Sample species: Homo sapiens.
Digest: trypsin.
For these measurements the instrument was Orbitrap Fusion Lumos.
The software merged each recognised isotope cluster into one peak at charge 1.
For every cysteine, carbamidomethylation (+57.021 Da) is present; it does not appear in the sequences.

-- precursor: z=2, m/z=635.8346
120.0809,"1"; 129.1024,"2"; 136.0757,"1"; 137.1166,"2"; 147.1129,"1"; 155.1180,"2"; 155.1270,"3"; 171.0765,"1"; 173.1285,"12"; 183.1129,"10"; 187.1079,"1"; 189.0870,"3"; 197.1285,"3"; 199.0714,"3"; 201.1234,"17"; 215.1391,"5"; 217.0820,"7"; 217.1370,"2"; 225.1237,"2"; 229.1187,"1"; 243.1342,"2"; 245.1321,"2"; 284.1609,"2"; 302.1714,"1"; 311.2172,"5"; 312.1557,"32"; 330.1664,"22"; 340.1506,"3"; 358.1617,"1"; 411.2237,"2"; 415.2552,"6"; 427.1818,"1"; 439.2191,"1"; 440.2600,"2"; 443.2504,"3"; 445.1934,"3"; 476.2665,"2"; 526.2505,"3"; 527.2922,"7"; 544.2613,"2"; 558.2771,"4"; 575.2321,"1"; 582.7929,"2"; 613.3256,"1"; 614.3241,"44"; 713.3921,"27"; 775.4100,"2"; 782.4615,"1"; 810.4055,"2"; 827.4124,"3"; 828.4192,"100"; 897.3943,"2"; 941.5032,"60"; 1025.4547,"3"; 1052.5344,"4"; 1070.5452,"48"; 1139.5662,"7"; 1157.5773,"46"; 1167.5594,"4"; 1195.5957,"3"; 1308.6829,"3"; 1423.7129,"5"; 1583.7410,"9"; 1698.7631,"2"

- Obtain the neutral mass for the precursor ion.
  The value is 1269.655 Da, the product of (m/z − 1.00728) and 2.

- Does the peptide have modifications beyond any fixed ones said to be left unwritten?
  Yes, modified as follows: a heavy SILAC label on K12.

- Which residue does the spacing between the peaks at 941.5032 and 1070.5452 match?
  gap=129.0420; residue=glutamate (E); residue mass=129.0426

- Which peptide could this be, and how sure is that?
  LSEIDVSSEGVK[Label:13C(6)15N(2)]
Confidence: 0.99
Alternative assignments: none found

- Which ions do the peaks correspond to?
  137.1166 y1-H2O, 155.1270 y1, 173.1285 a2, 183.1129 b2-H2O, 187.1079 internal-VS, 189.0870 internal-SE-CO, 199.0714 internal-SE-H2O, 201.1234 b2, 215.1391 internal-EI-CO, 217.0820 internal-SE, 225.1237 internal-EI-H2O, 229.1187 internal-ID, 243.1342 internal-EI, 302.1714 a3, 311.2172 y3, 312.1557 b3-H2O, 330.1664 b3, 340.1506 internal-EID-H2O, 358.1617 internal-EID, 415.2552 a4, 440.2600 y4, 443.2504 b4, 445.1934 internal-SEID, 527.2922 y5, 558.2771 b5, 614.3241 y6, 713.3921 y7, 810.4055 y8-H2O, 828.4192 y8, 941.5032 y9, 1052.5344 y10-H2O, 1070.5452 y10, 1139.5662 y11-H2O, 1157.5773 y11